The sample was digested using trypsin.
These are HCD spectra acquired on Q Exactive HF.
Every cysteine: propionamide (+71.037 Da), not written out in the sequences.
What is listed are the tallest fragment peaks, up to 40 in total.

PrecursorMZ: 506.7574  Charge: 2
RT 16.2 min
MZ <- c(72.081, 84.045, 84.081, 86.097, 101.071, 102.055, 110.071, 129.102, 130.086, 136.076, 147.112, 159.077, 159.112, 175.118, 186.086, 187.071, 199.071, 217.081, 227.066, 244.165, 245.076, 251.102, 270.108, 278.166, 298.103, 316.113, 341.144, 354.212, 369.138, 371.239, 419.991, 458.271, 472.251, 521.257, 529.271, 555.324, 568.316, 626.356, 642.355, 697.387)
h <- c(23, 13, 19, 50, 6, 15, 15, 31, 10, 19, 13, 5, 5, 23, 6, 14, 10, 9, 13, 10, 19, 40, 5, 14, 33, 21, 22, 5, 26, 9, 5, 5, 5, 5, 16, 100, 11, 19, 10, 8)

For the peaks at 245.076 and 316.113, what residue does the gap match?
The match is alanine (A): gap 71.037, residue mass 71.037.

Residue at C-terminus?
Arginine (R)

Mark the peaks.
555.324 (y5); 298.103 (b3-H2O); 369.138 (b4-H2O); 72.081 (immonium V); 175.118 (y1); 316.113 (b3); 626.356 (y6); 245.076 (b2); 102.055 (a1); 187.071 (internal-N(+0.98)A); 278.166 (y5^2); 227.066 (b2-H2O); 84.045 (immonium E-H2O); 371.239 (y3); 217.081 (a2); 458.271 (y4); 354.212 (y3-NH3); 159.077 (internal-N(+0.98)A-CO)

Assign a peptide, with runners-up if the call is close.
EN(+0.98)AAAPSPVR (confident)

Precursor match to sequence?
A theoretical m/z of 506.7565 puts the error at +1.7 ppm.